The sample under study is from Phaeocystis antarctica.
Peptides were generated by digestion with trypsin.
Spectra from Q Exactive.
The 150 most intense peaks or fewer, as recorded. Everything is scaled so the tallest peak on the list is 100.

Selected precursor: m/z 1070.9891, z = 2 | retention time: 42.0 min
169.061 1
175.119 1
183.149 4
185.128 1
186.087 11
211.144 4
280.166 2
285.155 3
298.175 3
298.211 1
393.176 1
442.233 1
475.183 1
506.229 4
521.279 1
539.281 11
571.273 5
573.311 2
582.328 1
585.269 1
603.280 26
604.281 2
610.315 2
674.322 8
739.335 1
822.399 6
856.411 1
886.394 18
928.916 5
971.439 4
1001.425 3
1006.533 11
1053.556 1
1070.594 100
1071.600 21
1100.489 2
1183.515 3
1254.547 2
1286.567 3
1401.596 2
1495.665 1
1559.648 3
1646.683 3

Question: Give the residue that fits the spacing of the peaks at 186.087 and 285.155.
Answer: The spacing of 99.068 matches valine (V), whose residue mass is 99.068.

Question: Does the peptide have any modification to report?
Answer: Yep: oxidation on M19.

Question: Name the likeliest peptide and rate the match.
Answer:
* ANVPLSSADGEVDPDAPPM[+15.9949]DK	99%

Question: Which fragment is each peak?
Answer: 169.061 is b2-17 | 183.149 is int PL-28 | 186.087 is b2 | 211.144 is int PL | 280.166 is int PLS-18 | 285.155 is b3 | 298.175 is int PLS | 442.233 is y4-64 | 506.229 is y4 | 539.281 is y5-64 | 571.273 is int PLSSAD | 582.328 is b6 | 585.269 is y5-18 | 603.280 is y5 | 604.281 is y5+i | 674.322 is y6 | 822.399 is y8-64 | 886.394 is y8 | 928.916 is y18(2+) | 1001.425 is y9 | 1100.489 is y10 | 1286.567 is y12 | 1401.596 is y13 | 1559.648 is y15 | 1646.683 is y16

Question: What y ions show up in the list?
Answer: y4, y5, y6, y8, y9, y10, y12, y13, y15, y16 and y18.

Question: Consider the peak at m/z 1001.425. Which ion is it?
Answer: The ion y9 gives the peak at m/z 1001.425; it corresponds to the last 9 residues (DPDAPPMDK), charge 1+.